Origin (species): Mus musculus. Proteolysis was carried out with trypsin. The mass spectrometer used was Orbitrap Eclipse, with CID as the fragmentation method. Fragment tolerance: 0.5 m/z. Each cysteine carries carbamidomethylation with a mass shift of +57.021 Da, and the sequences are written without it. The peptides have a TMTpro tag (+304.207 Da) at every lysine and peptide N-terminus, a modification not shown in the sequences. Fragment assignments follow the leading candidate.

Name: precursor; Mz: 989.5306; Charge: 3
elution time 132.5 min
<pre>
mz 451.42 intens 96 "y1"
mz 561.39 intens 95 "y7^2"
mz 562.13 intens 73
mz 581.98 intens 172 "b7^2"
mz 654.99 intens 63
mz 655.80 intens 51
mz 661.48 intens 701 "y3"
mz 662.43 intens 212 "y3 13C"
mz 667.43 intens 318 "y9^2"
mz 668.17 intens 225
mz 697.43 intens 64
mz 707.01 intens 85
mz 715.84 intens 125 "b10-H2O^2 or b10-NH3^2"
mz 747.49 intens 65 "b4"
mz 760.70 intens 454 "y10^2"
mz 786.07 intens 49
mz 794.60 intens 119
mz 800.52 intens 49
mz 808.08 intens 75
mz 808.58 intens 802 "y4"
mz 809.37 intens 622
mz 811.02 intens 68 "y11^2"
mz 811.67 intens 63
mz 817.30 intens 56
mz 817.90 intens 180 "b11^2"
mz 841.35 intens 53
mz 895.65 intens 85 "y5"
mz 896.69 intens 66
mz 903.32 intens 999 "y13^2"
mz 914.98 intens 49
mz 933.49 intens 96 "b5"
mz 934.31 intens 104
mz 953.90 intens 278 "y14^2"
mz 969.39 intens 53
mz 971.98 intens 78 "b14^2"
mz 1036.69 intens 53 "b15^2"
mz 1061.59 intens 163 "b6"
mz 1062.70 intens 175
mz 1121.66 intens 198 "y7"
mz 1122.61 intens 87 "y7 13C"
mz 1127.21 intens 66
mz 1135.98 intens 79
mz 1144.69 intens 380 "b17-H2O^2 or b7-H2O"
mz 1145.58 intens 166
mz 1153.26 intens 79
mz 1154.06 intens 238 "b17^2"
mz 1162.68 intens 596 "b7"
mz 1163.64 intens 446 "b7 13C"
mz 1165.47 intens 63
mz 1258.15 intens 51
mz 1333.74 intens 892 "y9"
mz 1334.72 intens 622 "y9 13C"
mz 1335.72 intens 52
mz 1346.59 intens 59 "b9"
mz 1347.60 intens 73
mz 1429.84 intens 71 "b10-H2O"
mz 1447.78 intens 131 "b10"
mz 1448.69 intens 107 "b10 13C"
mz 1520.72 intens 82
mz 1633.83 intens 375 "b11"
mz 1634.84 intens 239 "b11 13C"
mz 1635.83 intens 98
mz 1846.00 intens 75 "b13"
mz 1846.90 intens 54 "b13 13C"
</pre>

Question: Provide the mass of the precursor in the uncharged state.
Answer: With 1.00728 as the proton mass, (m/z − 1.00728) × 3 = 2965.570 Da.

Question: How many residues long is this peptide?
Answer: Residues: 20.

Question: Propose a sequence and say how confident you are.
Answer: LEVTWQTPSTWPDPESFPLK
Probability correct: 99%
Next best: none